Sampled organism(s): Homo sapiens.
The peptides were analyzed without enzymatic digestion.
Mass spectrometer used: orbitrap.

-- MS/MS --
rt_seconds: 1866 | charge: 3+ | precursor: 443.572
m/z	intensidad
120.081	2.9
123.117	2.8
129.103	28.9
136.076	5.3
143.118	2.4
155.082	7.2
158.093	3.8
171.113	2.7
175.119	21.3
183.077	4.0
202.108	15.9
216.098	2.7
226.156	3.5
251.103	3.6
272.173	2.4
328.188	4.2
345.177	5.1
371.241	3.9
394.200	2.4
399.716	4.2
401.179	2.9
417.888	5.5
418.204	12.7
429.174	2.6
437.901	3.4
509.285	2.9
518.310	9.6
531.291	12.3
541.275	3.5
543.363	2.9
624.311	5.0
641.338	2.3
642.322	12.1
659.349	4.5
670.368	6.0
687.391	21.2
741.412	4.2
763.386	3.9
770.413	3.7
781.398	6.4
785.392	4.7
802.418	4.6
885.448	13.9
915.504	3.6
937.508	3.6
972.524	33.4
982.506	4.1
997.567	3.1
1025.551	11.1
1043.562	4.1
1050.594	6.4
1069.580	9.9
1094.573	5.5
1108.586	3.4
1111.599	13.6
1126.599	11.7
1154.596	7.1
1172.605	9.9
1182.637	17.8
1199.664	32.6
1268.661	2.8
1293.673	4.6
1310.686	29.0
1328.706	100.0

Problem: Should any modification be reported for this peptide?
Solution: No reportable modification.

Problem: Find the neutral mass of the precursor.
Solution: By the relation M = (m/z − 1.00728) × 3, M is 1327.694 Da.

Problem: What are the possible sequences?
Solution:
  EARGLDRINER (prob. 0.99)

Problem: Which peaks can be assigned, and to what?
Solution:
143.118	int(GL-28)
158.093	y(1)-17
171.113	int(GL)
175.119	y(1)
183.077	b(2)-18
399.716	b(7)^2
401.179	y(3)-17
418.204	y(3)
437.901	precursor-17^3
509.285	b(5)-18
531.291	y(4)
624.311	b(6)-18
642.322	b(6)
670.368	y(5)-17
687.391	y(5)
781.398	b(7)-17
785.392	y(6)-17
802.418	y(6)
915.504	y(7)
972.524	y(8)
1025.551	b(9)
1111.599	y(9)-17
1126.599	a(10)
1154.596	b(10)
1182.637	y(10)-17
1199.664	y(10)
1328.706	precursor

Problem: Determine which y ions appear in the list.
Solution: y1, y3, y4, y5, y6, y7, y8 and y10.